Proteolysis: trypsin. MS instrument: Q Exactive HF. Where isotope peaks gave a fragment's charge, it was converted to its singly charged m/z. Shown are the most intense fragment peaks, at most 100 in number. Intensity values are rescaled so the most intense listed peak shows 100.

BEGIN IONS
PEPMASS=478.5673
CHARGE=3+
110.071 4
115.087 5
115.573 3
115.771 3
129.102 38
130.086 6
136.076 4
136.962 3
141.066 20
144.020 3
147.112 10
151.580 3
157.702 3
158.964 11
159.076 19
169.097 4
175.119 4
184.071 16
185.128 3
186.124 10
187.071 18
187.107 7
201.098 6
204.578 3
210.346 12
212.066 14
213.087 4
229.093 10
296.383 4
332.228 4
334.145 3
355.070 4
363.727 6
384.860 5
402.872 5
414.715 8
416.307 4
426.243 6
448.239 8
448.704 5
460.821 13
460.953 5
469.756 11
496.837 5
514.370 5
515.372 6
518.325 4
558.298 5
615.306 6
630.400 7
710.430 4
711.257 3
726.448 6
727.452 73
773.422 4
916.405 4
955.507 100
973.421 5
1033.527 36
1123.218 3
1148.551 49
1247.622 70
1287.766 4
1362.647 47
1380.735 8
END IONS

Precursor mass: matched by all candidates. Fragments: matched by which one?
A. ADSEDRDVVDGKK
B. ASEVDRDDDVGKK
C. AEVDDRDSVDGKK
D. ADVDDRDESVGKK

Candidate D, ADVDDRDESVGKK. b and y ions that find a matching peak: 5 for A, 4 for B, 3 for C and 8 for D.

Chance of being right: 99%
Matched peaks: y1-H2O (129.102) | y1-NH3 (130.086) | y1 (147.112) | a2 (159.076) | b2 (187.071) | y3 (332.228) | y5 (518.325) | y11-H2O++ (615.306) | y9 (1033.527) | y10 (1148.551) | y11 (1247.622) | y12 (1362.647)